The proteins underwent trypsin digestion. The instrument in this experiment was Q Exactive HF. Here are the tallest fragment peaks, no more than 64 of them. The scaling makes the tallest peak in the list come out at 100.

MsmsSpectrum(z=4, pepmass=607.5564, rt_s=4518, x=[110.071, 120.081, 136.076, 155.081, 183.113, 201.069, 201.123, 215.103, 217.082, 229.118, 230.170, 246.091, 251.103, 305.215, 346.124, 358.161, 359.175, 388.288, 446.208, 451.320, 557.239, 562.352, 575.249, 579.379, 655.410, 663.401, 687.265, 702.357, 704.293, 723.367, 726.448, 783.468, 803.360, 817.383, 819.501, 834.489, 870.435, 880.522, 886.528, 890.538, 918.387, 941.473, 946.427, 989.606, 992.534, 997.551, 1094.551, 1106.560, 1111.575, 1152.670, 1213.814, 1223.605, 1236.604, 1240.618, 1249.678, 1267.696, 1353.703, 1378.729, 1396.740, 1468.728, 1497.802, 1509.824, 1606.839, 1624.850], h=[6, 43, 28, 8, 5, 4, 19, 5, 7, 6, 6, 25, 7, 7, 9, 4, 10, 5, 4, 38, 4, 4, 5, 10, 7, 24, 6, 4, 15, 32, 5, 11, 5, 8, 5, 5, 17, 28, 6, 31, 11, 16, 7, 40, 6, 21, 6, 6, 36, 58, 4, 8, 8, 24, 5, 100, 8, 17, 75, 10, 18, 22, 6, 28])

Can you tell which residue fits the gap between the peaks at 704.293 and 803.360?
The interval measures 99.067 and matches valine (V), residue mass 99.068.

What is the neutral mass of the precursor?
2426.196 Da. Working: subtract the proton mass 1.00728 from the m/z, then multiply by 4.

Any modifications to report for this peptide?
Yes: a TMTpro tag on K18.

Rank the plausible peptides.
MNLSEEVDLEDYVARPDK(+304.21) (confidence 0.99)

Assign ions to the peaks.
immonium Y at 136.076, int LS-H2O at 183.113, int LS at 201.123, int VD at 215.103, int SE at 217.082, int EV at 229.118, b2 at 246.091, intact tag at 305.215, int SEE at 346.124, int EEV at 358.161, b3 at 359.175, b4 at 446.208, y1 at 451.320, b5-H2O at 557.239, b5 at 575.249, y3 at 663.401, b6-NH3 at 687.265, b6 at 704.293, b7 at 803.360, y4 at 819.501, y5 at 890.538, b8 at 918.387, y6 at 989.606, y7 at 1152.670, y8-H2O at 1249.678, y8 at 1267.696, y9-H2O at 1378.729, y9 at 1396.740, y10 at 1509.824, y11-H2O at 1606.839, y11 at 1624.850

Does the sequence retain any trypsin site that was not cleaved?
None.

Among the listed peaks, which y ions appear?
y1, y3, y4, y5, y6, y7, y8, y9, y10 and y11.